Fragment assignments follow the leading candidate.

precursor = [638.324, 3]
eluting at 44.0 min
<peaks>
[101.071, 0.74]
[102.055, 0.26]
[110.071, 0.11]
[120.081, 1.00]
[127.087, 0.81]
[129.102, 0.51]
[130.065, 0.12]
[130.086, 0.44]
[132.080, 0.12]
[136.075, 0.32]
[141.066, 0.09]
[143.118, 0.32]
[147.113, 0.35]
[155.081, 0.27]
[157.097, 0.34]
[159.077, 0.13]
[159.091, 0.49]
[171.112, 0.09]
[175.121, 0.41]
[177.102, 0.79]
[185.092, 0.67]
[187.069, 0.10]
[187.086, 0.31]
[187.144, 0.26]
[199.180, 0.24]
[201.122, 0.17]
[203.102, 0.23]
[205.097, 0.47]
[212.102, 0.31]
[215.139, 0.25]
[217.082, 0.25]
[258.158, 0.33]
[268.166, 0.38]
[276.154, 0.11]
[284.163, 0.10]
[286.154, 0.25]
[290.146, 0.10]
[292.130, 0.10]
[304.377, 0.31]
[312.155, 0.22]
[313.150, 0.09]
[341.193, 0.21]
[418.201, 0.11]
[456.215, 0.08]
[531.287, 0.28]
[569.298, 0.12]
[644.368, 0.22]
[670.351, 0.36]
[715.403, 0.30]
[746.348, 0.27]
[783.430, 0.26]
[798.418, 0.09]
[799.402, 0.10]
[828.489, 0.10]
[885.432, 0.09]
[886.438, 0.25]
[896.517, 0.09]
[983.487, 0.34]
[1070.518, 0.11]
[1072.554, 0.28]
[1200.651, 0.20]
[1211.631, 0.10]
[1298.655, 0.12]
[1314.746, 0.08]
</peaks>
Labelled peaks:
| m/z | ion |
|---|---|
| 147.113 | y1 |
| 341.193 | y3 |
| 456.215 | y4 |
| 569.298 | y5 |
| 670.351 | y6 |
| 783.430 | y7 |
| 896.517 | y8 |
| 1211.631 | y11 |
| 1298.655 | y12 |
| 286.154 | b2 |
| 129.102 | y1-H2O |
| 130.086 | y1-NH3 |
| 276.154 | y5-H2O 2+ |
| 258.158 | a2 |
| 102.055 | E immonium |
| 110.071 | H immonium |
| 159.091 | W immonium |
Top candidate: VWDTLSGEELLTLDGHK [firm]
Modified residues: none
Monoisotopic mass: 1911.9578 Da
Cleavages seen: 10 of 16
Protein match: Dynein assembly factor with WDR repeat domains 1 (PCOR1329_LOCUS28663, A0ABN9SCX6)
Position in protein: 139-155
Order not shown by the fragments: V1-W2, D3-L5, G7-E9, G15-H16

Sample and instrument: The sample was prepared from Prorocentrum donghaiense. Experimental condition: material: cells (field phytoplankton); setting: coastal sea, dinoflagellate bloom area; extract: tryptic peptides, high-pH reversed-phase fraction. The enzyme used for digestion was trypsin. Spectra from Q Exactive HF, fragmentation method HCD.